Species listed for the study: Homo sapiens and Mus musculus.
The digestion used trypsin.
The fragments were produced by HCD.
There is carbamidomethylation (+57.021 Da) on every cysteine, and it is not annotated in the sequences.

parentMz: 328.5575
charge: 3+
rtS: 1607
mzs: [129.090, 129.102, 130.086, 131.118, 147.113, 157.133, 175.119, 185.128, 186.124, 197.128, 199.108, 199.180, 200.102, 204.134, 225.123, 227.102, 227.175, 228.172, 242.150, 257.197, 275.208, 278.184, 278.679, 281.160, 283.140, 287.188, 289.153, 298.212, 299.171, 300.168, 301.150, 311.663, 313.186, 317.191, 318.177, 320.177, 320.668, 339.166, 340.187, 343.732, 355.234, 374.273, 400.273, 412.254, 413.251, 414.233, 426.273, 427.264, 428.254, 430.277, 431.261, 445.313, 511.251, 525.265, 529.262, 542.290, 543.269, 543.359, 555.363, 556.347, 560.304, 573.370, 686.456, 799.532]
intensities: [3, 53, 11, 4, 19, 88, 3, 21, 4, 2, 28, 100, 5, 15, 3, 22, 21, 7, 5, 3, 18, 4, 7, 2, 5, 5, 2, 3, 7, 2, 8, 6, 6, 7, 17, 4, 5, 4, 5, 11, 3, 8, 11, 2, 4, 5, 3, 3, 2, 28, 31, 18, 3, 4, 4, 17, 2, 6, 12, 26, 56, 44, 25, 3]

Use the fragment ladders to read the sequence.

The neutral mass calculated from the precursor m/z 328.5575 and charge 3+ is 982.651 Da.

Start at 19.018 (water plus a proton) and follow the y series from the C-terminus:
y1 147.113: +128.095 = K
y2 275.208: +128.095 = K
y3 374.273: +99.065 = V
y4 445.313: +71.040 = A
y5 573.370: +128.057 = Q
y6 686.456: +113.086 = L/I
y7 799.532: +113.076 = L/I
Mass difference, last y ion to MH+: 184.13 = a mass that would fit A + L/I

The b series goes from the N-terminus, and its starting value is a proton (1.007):
b2 185.128: +184.121 = a mass that would fit A + L/I
b3 298.212: +113.084 = L/I

Reading, N- to C-terminus: [184.121 Da]LLQAVKK (unresolved stretches are given as masses). Mass does not tell L from I, so L stands for either.

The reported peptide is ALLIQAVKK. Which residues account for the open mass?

AL accounts for the 184.121 gap (calc. 184.121).
The peptide's calculated mass is 982.654 Da.

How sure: secure, 99%
Annotation: 147.113 is y1 | 275.208 is y2 | 374.273 is y3 | 445.313 is y4 | 573.370 is y5 | 287.188 is y5^2 | 686.456 is y6 | 343.732 is y6^2 | 799.532 is y7 | 400.273 is y7^2 | 185.128 is b2 | 298.212 is b3 | 129.102 is y1-18 | 130.086 is y1-17 | 257.197 is y2-18 | 556.347 is y5-17 | 278.679 is y5-17^2 | 157.133 is a2 | 299.171 is internal QAV | 313.186 is internal IQA | 355.234 is internal LIQ | 412.254 is internal IQAV | 426.273 is internal LIQA | 427.264 is internal QAVK